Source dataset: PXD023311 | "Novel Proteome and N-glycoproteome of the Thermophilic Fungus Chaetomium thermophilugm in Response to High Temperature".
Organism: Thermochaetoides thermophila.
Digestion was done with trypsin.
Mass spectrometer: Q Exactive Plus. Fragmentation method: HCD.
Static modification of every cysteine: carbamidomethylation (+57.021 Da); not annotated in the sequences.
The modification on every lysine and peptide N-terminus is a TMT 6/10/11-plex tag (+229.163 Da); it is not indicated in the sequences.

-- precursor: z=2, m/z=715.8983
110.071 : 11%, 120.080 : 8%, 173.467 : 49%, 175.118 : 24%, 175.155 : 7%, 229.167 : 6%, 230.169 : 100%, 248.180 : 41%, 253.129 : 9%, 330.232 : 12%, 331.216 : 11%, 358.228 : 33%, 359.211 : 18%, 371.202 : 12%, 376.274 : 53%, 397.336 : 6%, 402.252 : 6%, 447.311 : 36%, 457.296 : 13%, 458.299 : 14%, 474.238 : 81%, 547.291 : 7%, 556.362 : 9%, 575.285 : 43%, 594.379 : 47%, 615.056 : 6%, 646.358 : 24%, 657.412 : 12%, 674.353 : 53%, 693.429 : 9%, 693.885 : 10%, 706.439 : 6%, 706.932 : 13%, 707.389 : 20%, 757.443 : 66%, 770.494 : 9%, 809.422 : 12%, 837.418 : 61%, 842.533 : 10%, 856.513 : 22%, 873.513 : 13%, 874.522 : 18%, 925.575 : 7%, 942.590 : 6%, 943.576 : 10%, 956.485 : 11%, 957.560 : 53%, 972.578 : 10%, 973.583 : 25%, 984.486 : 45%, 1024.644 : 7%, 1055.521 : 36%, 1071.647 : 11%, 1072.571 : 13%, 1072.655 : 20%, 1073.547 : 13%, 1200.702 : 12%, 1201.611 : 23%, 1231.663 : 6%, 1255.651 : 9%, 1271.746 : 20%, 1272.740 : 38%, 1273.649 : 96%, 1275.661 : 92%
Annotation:
y(1)	376.274
y(2)	447.311
y(3)	594.379
y(4)	757.443
y(5)	856.513
y(6)	957.560
b(1)	359.211
b(2)	474.238
b(3)	575.285
b(4)	674.353
b(5)	837.418
b(6)	984.486
b(7)	1055.521
a(1)	331.216
a(3)	547.291
a(4)	646.358
a(5)	809.422
a(6)	956.485
parent-NH3^2	707.389
Imm-F	120.080
cleaved tag	230.169
Top candidate: EN[Deamidated]TVYFAK
Estimated confidence: near certain
Elemental formula: C61[13C]8H105N11[15N]2O19
Protein: mitochondrial processing peptidase (CTHT_0055060, G0SBW8)
Residues: 158-165